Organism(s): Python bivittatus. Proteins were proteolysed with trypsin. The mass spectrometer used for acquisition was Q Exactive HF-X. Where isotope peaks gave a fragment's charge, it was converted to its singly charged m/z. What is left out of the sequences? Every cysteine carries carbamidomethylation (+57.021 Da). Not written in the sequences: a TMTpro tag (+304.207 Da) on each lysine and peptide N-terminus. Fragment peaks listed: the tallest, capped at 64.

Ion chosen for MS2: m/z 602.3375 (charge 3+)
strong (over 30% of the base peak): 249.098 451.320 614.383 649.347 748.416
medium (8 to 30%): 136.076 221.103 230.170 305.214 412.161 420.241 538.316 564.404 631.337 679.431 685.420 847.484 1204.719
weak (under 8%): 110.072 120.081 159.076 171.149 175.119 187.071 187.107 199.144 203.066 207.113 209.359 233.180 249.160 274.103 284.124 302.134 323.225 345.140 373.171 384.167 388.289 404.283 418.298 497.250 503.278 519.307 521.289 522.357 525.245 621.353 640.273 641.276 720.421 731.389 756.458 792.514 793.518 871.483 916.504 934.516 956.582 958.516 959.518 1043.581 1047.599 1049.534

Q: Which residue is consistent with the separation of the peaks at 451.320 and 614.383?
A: The match is tyrosine (Y): gap 163.063, residue mass 163.063.

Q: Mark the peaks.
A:
m/z 649.347: b_3
m/z 748.416: b_4
m/z 451.320: y_1
m/z 614.383: y_2
m/z 685.420: y_3
m/z 847.484: b_5
m/z 136.076: imm(Y)
m/z 631.337: b_3-18
m/z 305.214: tag ion
m/z 420.241: b_1
m/z 521.289: b_2
m/z 274.103: int(SDA)
m/z 720.421: a_4
m/z 756.458: y_4
m/z 284.124: int(VSD-18)
m/z 203.066: int(SD)
m/z 621.353: a_3
m/z 934.516: b_6
m/z 302.134: int(VSD)
m/z 871.483: y_5
m/z 1049.534: b_7
m/z 958.516: y_6
m/z 503.278: b_2-18
m/z 187.071: int(DA)
m/z 187.107: int(VS)
m/z 731.389: b_4-17
m/z 345.140: int(SDAA)
m/z 373.171: int(VSDA)
m/z 916.504: b_6-18
m/z 199.144: int(VV)
m/z 171.149: int(VV-28)
m/z 159.076: int(DA-28)

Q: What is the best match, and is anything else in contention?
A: N[Deamidated]TQVVSDAAYK - 99%

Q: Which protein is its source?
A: Nebulette isoform X1 (NEBL, A0A9F2NVJ8), residues 785 to 795.

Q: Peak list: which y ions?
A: y1, y2, y3, y4, y5 and y6.

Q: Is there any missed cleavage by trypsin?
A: Missed sites: 0.

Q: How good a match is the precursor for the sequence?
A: The error is +2.4 ppm relative to the theoretical m/z of 602.3361.